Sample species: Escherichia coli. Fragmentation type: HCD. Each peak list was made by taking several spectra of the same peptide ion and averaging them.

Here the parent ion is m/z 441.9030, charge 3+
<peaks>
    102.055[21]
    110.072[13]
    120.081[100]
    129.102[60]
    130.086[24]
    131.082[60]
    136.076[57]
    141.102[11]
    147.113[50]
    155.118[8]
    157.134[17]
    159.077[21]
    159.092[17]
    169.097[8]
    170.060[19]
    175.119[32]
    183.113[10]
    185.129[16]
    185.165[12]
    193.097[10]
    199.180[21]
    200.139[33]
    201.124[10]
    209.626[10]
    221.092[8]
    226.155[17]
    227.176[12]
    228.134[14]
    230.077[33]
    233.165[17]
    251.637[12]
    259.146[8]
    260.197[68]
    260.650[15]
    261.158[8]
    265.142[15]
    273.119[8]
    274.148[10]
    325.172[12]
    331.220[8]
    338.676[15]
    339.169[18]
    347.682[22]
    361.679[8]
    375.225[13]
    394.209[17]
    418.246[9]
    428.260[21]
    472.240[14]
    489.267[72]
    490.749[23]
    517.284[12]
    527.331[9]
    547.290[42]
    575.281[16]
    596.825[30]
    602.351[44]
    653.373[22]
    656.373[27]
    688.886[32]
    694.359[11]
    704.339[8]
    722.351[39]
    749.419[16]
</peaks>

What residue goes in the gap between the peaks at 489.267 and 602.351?
Spacing 113.084 -> leucine or isoleucine (L/I), residue mass 113.084.

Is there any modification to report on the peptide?
No, none.

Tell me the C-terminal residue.
Lysine, symbol K.

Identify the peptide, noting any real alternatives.
  PKGYEFINDIK	99%

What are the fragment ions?
y1 = 147.11, y2 = 260.20, y3 = 375.23, y4 = 489.27, y5 = 602.35, y6 = 749.42, b2 = 226.16, b5 = 575.28, b6 = 722.35, b6^2+ = 361.68, y1-18 = 129.10, y1-17 = 130.09, y4-17 = 472.24, b6-18 = 704.34, a5 = 547.29, a6 = 694.36, immonium E = 102.06, immonium F = 120.08, immonium Y = 136.08

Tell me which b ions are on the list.
b2, b5 and b6.

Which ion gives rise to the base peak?
m/z 120.081, ion immonium F, the immonium ion of phenylalanine.